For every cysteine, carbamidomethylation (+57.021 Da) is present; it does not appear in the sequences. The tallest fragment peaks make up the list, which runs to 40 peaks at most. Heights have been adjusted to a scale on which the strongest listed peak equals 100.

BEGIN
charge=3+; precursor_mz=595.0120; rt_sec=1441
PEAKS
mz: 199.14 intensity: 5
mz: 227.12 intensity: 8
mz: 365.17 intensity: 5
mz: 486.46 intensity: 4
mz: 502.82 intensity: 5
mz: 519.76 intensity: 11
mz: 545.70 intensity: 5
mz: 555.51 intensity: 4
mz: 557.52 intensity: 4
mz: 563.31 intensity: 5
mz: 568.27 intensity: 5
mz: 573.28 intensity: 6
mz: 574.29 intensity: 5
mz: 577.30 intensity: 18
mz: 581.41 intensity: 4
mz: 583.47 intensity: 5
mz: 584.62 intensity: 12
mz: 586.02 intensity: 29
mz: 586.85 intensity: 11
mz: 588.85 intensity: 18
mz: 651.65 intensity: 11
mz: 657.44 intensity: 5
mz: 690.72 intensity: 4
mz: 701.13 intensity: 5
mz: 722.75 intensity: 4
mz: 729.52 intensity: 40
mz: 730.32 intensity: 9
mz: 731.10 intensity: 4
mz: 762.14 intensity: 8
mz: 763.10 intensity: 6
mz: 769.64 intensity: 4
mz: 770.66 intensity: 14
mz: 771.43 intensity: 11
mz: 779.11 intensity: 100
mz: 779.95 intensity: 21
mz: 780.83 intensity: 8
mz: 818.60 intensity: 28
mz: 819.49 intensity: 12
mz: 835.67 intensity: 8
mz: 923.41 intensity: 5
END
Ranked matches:
#1 LLVGVDEKLSPEDIKK 0.90
Modifications: none | Chemical formula: C80H139N19O26 | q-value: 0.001 | Protein's organism: Equus caballus
Fragment assignments:
- y14++, 779.11
- y6 or y13++, 729.52
- y11++, 651.65
- y15++, 835.67
- b2, 227.12
- y12++, 701.13
- a2, 199.14
- y15+++, 557.52

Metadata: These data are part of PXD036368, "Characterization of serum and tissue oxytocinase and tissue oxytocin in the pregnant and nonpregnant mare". organism=Equus caballus. Protease for the digest: trypsin. Spectra from Orbitrap Fusion. Fragment m/z values are accurate only to about 0.5.